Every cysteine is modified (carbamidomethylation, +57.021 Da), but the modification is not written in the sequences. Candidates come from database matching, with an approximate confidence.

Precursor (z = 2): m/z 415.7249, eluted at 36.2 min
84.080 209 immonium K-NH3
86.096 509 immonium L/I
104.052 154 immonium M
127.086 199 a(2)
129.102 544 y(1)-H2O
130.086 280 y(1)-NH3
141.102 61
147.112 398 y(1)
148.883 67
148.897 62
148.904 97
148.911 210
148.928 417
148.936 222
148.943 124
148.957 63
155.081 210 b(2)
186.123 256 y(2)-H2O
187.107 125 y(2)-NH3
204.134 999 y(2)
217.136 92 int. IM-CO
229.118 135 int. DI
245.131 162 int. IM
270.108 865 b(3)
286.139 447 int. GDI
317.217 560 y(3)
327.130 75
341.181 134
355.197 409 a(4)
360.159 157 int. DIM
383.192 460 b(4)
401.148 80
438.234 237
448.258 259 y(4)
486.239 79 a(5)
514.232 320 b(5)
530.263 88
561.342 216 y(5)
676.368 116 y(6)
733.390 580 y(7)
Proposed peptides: {"PGDIMIGK": "99%"}
Share of listed intensity explained: 82%
Bonds covered: 7 of 7
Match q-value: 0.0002
Precursor neutral mass: 829.435 Da
Order not shown by the fragments: none

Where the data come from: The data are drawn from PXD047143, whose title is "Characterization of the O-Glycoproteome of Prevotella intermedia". The sample was obtained from Prevotella intermedia ATCC 25611 = DSM 20706. The sample: strain: ATCC 25611. Digestion of the proteins employed trypsin. Source instrument: Orbitrap Fusion Lumos.